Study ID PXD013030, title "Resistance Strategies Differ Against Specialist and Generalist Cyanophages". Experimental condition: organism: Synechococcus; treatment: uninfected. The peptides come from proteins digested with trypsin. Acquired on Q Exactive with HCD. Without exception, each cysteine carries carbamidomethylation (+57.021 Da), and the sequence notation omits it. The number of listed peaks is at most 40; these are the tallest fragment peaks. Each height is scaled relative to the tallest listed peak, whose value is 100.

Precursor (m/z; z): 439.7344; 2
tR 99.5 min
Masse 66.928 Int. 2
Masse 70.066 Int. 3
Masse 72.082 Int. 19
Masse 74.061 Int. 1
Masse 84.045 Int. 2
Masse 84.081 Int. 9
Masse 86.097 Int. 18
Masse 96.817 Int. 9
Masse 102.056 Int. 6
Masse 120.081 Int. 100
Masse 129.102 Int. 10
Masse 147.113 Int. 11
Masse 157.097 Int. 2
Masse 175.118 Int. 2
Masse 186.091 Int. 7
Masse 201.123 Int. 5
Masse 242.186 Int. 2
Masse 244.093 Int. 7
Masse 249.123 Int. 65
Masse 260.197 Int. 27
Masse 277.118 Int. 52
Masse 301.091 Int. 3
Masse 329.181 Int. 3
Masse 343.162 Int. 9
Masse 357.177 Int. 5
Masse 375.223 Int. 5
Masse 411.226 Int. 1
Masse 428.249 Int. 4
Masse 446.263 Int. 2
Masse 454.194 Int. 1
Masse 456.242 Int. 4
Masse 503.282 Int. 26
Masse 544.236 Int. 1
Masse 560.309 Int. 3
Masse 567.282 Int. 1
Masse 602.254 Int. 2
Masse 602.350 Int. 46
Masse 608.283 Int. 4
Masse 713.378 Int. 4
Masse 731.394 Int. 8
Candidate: FEVGADLK, 0.99
Modified residues: none | Mass error: -0.3 ppm | Matched intensity: 89% | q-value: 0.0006 | Measured neutral mass: 877.454 Da
Peak labels:
| m/z | ion |
|---|---|
| 147.113 | y1 |
| 260.197 | y2 |
| 375.223 | y3 |
| 446.263 | y4 |
| 503.282 | y5 |
| 602.350 | y6 |
| 731.394 | y7 |
| 277.118 | b2 |
| 129.102 | y1-H2O |
| 242.186 | y2-H2O |
| 428.249 | y4-H2O |
| 713.378 | y7-H2O |
| 249.123 | a2 |
| 157.097 | int(VG) |
| 244.093 | int(GAD) |
| 343.162 | int(VGAD) |
| 357.177 | int(EVGA) |
| 72.082 | immonium V |
| 84.045 | immonium E-H2O |
| 84.081 | immonium K-NH3 |
| 86.097 | immonium L/I |
| 102.056 | immonium E |
| 120.081 | immonium F |